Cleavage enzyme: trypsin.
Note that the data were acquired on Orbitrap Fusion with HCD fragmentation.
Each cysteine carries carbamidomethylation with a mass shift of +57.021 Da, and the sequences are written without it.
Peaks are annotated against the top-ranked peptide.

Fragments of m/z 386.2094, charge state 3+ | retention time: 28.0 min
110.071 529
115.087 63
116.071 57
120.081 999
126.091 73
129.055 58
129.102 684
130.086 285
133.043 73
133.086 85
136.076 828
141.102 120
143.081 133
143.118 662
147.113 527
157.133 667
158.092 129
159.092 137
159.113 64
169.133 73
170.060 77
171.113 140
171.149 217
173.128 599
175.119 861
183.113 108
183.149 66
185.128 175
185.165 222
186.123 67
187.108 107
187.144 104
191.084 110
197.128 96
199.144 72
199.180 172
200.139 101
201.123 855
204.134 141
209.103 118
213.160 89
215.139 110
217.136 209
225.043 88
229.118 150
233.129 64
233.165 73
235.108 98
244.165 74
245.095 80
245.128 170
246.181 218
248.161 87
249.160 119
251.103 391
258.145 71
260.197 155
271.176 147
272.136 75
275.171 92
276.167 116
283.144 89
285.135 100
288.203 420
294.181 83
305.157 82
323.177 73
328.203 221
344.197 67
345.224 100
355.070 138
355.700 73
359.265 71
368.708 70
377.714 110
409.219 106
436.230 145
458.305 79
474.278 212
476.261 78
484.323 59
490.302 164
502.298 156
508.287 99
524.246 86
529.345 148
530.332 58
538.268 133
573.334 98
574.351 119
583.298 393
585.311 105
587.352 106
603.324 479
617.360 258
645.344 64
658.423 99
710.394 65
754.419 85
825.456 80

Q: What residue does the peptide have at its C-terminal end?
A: R = arginine.

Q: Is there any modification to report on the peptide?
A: The answer is no.

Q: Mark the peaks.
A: y1 +R = 175.119, y2 +L = 288.203, y4 +LE = 530.332, y5 +S = 617.360, y6 +H = 754.419, y6++ = 377.714, y7 +A = 825.456, b2 +IS = 201.123, y1-NH3 = 158.092, y2-NH3 = 271.176, y6-H2O++ = 368.708, b2-H2O = 183.113, a2 = 173.128, internal AHSL = 409.219, immonium H = 110.071

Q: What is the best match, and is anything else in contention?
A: ISMAHSLELR (prob. 0.99)

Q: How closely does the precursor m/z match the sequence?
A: Referenced to the computed m/z of 386.2096, the error is -0.6 ppm.

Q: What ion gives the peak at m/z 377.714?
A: m/z 377.714: y6++, the last 6 residues (HSLELR), charge 2+.

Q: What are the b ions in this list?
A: b2.

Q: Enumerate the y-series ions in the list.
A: y1, y2, y4, y5, y6 and y7.